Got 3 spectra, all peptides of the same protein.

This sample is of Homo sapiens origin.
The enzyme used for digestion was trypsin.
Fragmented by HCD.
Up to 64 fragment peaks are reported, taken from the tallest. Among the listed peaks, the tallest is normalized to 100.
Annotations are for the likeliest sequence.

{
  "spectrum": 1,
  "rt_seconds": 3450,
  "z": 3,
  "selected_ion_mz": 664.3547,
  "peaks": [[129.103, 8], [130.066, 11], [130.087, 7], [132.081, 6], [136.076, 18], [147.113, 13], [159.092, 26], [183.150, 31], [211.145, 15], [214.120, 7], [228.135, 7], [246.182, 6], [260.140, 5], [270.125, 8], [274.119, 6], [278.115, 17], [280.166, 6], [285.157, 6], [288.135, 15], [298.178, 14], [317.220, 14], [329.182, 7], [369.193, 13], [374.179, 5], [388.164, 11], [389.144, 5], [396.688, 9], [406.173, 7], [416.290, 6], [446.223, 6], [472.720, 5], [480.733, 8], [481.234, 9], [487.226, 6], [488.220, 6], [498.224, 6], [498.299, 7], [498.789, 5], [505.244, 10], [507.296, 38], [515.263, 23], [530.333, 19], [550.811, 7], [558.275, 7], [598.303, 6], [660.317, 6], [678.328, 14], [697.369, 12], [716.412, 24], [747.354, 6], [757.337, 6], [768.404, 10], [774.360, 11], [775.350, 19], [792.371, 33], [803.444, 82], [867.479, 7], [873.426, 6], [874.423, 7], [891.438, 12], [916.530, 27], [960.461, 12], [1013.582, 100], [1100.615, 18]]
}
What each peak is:
147.113 → y1 +K
246.182 → y2 +V
317.220 → y3 +A
416.290 → y4 +V
530.333 → y5 +N
716.412 → y6 +W
803.444 → y7 +S
916.530 → y8 +L
1013.582 → y9 +P
507.296 → y9^2
1100.615 → y10 +S
550.811 → y10^2
288.135 → b2 +WT
515.263 → b4 +VQ
678.328 → b5 +Y
792.371 → b6 +N
891.438 → b7 +V
129.103 → y1-18
130.087 → y1-17
270.125 → b2-18
369.193 → b3-18
660.317 → b5-18
774.360 → b6-18
775.350 → b6-17
873.426 → b7-18
960.461 → b8-18
260.140 → a2
183.150 → PL-28 internal
211.145 → PL internal
214.120 → NV internal
228.135 → VQ internal
274.119 → SW internal
278.115 → YN internal
280.166 → SPL-18 internal
285.157 → NVA internal
298.178 → SPL internal
329.182 → TVQ internal
388.164 → SWN internal
406.173 → QYN internal
505.244 → VQYN internal
598.303 → PLSWN internal
697.369 → PLSWNV internal
136.076 → immonium Y
159.092 → immonium W
Proposed peptide: WTVQYNVSPLSWNVAVK
Confidence in the match: confident, 99%

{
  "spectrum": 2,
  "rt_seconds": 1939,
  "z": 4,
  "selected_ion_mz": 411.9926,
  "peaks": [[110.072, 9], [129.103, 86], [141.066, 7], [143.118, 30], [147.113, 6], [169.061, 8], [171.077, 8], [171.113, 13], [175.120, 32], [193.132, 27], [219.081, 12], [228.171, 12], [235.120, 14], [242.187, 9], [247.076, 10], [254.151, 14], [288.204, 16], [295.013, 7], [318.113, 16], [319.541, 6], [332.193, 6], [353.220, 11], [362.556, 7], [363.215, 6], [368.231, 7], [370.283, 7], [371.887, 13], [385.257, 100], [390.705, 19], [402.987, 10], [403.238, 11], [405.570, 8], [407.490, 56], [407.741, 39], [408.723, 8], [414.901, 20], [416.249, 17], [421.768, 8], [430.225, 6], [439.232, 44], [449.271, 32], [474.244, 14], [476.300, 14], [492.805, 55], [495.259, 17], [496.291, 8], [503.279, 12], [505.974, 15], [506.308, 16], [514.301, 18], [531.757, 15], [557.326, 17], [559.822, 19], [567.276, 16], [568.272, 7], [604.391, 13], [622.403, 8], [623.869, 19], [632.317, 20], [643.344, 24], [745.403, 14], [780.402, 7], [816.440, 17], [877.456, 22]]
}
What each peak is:
175.120 → y1 +R
288.204 → y2 +L
385.257 → y3 +P
193.132 → y3^2
514.301 → y4 +E
643.344 → y5 +E
780.402 → y6 +H
390.705 → y6^2
877.456 → y7 +P
439.232 → y7^2
503.279 → y8^2 +K
559.822 → y9^2 +L
623.869 → y10^2 +K
416.249 → y10^3
449.271 → y11^3 +V
505.974 → y13^3 +GI
368.231 → y3-17
496.291 → y4-18
430.225 → y7-18^2
169.061 → b2-18
492.805 → b9-18^2
557.326 → b10-18^2
407.490 → precursor-18^4
407.741 → precursor-17^4
143.118 → GI-28 internal
171.113 → GI internal
228.171 → VK internal
235.120 → PH internal
242.187 → KL internal
363.215 → KPH internal
370.283 → KLK internal
476.300 → LKPH internal
110.072 → immonium H
506.308 → y13^3 M+1
Proposed peptide: EGIVKLKPHEEPLR
Confidence in the match: confident, 99%

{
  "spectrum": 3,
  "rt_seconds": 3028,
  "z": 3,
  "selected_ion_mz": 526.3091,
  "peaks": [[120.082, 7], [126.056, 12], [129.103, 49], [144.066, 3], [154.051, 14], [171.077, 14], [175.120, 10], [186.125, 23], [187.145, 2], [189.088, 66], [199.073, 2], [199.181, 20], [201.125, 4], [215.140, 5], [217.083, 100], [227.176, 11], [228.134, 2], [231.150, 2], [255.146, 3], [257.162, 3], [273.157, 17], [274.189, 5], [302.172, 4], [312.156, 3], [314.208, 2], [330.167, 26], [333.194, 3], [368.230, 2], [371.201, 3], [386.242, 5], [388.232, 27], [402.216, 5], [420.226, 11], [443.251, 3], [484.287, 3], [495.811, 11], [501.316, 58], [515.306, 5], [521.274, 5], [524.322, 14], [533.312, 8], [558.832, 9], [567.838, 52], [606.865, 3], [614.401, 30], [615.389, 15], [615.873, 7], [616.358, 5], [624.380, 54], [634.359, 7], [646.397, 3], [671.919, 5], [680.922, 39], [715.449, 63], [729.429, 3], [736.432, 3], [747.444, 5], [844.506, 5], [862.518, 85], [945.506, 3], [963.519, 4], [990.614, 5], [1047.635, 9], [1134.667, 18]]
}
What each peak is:
175.120 → y1 +R
274.189 → y2 +V
388.232 → y3 +N
501.316 → y4 +L
614.401 → y5 +I
715.449 → y6 +T
862.518 → y7 +F
990.614 → y8 +K
495.811 → y8^2
1047.635 → y9 +G
524.322 → y9^2
1134.667 → y10 +S
567.838 → y10^2
624.380 → y11^2 +L
680.922 → y12^2 +I
217.083 → b2 +SE
330.167 → b3 +I
443.251 → b4 +L
963.519 → b9
257.162 → y2-17
371.201 → y3-17
484.287 → y4-17
844.506 → y7-18
558.832 → y10-18^2
671.919 → y12-18^2
736.432 → y13-18^2
199.073 → b2-18
312.156 → b3-18
945.506 → b9-18
189.088 → a2
302.172 → a3
186.125 → GK internal
187.145 → TI-28 internal
199.181 → IL-28 internal
201.125 → LS internal
215.140 → TI internal
227.176 → IL internal
228.134 → LN internal
255.146 → SGK-18 internal
273.157 → SGK internal
314.208 → ILS internal
333.194 → GKF internal
386.242 → LSGK internal
420.226 → SGKF internal
120.082 → immonium F
Proposed peptide: SEILSGKFTILNVR
Confidence in the match: confident, 99%

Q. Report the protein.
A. Tyrosine-protein phosphatase non-receptor type 9 (PTPN9, P43378).

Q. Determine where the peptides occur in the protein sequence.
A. WTVQYNVSPLSWNVAVK (33-49), EGIVKLKPHEEPLR (75-88), SEILSGKFTILNVR (89-102).

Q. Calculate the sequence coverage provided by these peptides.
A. 45 of the 593 residues, or 8%.